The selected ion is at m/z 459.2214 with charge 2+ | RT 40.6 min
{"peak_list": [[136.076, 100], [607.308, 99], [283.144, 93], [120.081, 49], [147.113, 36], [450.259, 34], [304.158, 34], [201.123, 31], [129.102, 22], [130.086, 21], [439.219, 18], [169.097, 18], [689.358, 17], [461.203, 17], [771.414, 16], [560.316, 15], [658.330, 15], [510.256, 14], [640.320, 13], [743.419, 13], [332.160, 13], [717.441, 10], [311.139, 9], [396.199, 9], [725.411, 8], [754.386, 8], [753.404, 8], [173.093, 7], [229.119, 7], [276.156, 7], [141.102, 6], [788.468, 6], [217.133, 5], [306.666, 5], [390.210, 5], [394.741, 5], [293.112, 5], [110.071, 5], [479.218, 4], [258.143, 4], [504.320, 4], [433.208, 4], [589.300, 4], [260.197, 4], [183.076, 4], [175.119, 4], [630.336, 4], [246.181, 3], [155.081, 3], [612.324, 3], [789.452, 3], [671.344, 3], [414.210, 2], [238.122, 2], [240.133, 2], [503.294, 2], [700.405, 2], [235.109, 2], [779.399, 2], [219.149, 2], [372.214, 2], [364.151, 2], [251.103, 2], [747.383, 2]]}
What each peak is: 147.11 y1 | 276.16 y2 | 439.22 y3 | 510.26 y4 | 607.31 y5 | 304.16 y5++ | 311.14 b2 | 129.10 y1-H2O | 130.09 y1-NH3 | 258.14 y2-H2O | 589.30 y5-H2O | 283.14 a2 | 141.10 PA-CO internal | 169.10 PA internal | 235.11 AY internal | 293.11 YE internal | 332.16 PAY internal | 364.15 AYE internal | 461.20 PAYE internal | 120.08 Imm-F | 136.08 Imm-Y
Suggested sequence: YFPAYEK, probability 90%
Calculated mass: 916.4331 Da | Precursor mass error: -5.3 ppm | Bond coverage: 5 of 6 | Order taken from the database: Y1-F2

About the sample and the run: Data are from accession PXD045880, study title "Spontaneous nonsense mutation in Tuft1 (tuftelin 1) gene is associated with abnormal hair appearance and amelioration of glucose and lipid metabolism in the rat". The sample was taken from Rattus norvegicus. Sample conditions: strain: BXH6 recombinant inbred; material: liver; genotype: wild type. The proteins were cleaved with trypsin. The instrument in this experiment was Orbitrap Exploris 480; ions were fragmented by HCD.